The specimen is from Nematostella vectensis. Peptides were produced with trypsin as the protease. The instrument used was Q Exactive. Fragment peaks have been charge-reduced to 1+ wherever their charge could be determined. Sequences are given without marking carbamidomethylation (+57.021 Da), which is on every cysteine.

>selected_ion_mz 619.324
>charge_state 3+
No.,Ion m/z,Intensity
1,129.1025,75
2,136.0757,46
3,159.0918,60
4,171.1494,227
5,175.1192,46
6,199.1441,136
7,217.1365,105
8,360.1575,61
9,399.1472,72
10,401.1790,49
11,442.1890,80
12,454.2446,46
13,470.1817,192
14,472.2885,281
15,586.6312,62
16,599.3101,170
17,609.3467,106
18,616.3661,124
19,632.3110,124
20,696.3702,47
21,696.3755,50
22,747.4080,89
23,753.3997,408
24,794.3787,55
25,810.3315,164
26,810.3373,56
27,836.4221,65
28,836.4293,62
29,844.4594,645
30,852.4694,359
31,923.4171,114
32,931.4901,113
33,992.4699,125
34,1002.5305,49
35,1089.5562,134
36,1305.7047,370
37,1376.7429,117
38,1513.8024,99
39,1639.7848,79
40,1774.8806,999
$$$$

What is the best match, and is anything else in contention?
VVTGQNPASASPMGEAIVK (confidence 99%)

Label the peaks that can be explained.
129.1025 (y1-H2O), 171.1494 (a2), 199.1441 (b2), 401.1790 (int TGQN), 599.3101 (b6), 616.3661 (y6), 696.3702 (b7), 747.4080 (y7), 836.4293 (b9-H2O), 844.4594 (y8), 931.4901 (y9), 1002.5305 (y10), 1089.5562 (y11)

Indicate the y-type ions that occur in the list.
y6, y7, y8, y9, y10 and y11.

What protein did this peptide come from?
DJ-1/PfpI domain-containing protein (NEMVEDRAFT_v1g231045, A7SWG9), residues 198 to 216; number of other genes with the same peptide: 1.

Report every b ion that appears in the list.
b2, b6 and b7.

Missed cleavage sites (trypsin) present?
There are none.